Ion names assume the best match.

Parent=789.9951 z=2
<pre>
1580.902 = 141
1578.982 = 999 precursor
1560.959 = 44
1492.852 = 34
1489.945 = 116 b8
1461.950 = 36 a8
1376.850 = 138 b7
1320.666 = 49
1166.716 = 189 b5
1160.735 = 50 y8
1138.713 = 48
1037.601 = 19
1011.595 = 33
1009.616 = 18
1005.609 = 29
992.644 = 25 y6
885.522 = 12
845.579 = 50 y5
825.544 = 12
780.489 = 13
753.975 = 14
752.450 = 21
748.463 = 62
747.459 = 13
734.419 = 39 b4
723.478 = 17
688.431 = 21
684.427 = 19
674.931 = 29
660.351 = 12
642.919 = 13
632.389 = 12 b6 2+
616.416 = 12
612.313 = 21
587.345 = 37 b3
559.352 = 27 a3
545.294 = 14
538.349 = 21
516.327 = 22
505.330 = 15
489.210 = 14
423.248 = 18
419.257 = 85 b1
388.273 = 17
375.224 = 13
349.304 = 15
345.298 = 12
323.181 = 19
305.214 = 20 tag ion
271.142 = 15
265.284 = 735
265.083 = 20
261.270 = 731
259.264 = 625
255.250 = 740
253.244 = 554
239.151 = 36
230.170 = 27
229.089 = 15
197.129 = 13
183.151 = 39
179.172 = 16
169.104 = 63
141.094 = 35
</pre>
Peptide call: (tmtpro)-NPAFK(tmtpro)PILA, 0.90
PTMs: a TMTpro tag on the N-terminus and a TMTpro tag on K5
Chemical formula: C63[13C]14H125N13[15N]4O17
Error: -2.2 ppm
Cleavages seen: 7 of 8
Protein match: Monofunctional C1-tetrahydrofolate synthase, mitochondrial (Mthfd1l, G3GU10)
Protein's organism: Cricetulus griseus
Peptide ends: one end was not made by the enzyme
Stretches of unproven order: P2-A3

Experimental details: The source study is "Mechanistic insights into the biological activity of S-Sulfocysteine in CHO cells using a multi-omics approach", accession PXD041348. This sample is of Cricetulus griseus origin. Protease used: trypsin. Data acquired on timsTOF Pro.